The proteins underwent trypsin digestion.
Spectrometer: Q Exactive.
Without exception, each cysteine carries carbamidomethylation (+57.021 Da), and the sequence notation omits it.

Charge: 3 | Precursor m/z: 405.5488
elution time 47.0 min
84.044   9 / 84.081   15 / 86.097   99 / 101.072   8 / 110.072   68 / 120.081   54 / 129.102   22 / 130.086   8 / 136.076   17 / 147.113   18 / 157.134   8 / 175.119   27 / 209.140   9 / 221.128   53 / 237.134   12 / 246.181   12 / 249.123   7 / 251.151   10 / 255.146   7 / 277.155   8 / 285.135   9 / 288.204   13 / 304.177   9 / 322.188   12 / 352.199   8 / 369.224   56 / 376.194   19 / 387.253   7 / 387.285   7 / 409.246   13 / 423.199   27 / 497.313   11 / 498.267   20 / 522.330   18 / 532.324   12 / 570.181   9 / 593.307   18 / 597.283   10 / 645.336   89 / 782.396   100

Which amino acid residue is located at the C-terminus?
Arginine [R].

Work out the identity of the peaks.
E-H2O immonium = 84.044, L/I immonium = 86.097, H immonium = 110.072, F immonium = 120.081, y1 = 175.119, a2 = 221.128, b2 = 249.123, internal-LH = 251.151, y2-NH3 = 255.146, internal-HF = 285.135, internal-ALH = 322.188, y3-NH3 = 352.199, y3 = 369.224, y4 = 498.267, y5 = 645.336, y6 = 782.396

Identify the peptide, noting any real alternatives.
TFALHFEPPR
How sure: near certain, 99%
Another precursor seems to contribute: HVADLGVLYVK (3+), giving y1 = 147.113, b2 = 237.134, y2 = 246.181, y3 = 409.246, b4 = 423.199, y4 = 522.330, b6 = 593.307